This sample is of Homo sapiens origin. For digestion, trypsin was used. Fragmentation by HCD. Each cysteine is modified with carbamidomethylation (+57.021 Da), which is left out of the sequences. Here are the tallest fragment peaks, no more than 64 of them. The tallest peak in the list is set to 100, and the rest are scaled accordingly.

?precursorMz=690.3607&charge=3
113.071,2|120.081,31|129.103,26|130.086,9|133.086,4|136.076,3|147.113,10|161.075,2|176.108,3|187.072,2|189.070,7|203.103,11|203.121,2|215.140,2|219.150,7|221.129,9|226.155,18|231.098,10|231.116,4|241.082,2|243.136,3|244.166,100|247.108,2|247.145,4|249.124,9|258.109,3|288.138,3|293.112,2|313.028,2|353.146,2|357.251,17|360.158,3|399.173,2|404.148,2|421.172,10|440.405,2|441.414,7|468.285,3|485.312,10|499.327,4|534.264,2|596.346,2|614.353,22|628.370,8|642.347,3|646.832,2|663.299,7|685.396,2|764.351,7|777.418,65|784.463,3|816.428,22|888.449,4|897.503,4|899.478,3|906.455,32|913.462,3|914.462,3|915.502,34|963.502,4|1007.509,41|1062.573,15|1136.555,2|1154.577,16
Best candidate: KKLEEGMVFTEYEQIPK (confidence 0.99)
Calculated monoisotopic mass: 2068.0551 Da
Mass error: +2.5 ppm
Share of listed intensity explained: 89%
Cleavages seen: 14 of 16
Source protein: Tyrosine-protein phosphatase non-receptor type 14 (PTPN14, Q15678)
Neutral mass: 2068.060 Da
Order not fixed by the main ion series: L3-E4
Fragment assignments:
113.071,2 "n/a"|120.081,31 "F immonium"|129.103,26 "b2 2+"|130.086,9 "y1-NH3"|133.086,4 "n/a"|136.076,3 "Y immonium"|147.113,10 "y1"|161.075,2 "internal GM-CO"|176.108,3 "n/a"|187.072,2 "internal EG"|189.070,7 "internal GM"|203.103,11 "internal TE-CO"|203.121,2 "internal MV-CO"|215.140,2 "internal LE-CO"|219.150,7 "internal VF-CO"|221.129,9 "internal FT-CO"|226.155,18 "y2-H2O"|231.098,10 "internal TE"|231.116,4 "internal MV"|241.082,2 "n/a"|243.136,3 "internal LE"|244.166,100 "y2"|247.108,2 "n/a"|247.145,4 "internal VF"|249.124,9 "internal FT"|258.109,3 "internal EQ"|288.138,3 "internal GMV"|293.112,2 "internal EY"|313.028,2 "n/a"|353.146,2 "n/a"|357.251,17 "y3"|360.158,3 "n/a"|399.173,2 "n/a"|404.148,2 "n/a"|421.172,10 "internal YEQ"|440.405,2 "n/a"|441.414,7 "n/a"|468.285,3 "y4-NH3"|485.312,10 "y4"|499.327,4 "b4"|534.264,2 "n/a"|596.346,2 "y5-H2O"|614.353,22 "y5"|628.370,8 "b5"|642.347,3 "n/a"|646.832,2 "b11 2+"|663.299,7 "n/a"|685.396,2 "b6"|764.351,7 "n/a"|777.418,65 "y6"|784.463,3 "n/a"|816.428,22 "b7"|888.449,4 "y7-H2O"|897.503,4 "n/a"|899.478,3 "n/a"|906.455,32 "y7"|913.462,3 "b15 2+"|914.462,3 "n/a"|915.502,34 "b8"|963.502,4 "n/a"|1007.509,41 "y8"|1062.573,15 "b9"|1136.555,2 "y9-H2O"|1154.577,16 "y9"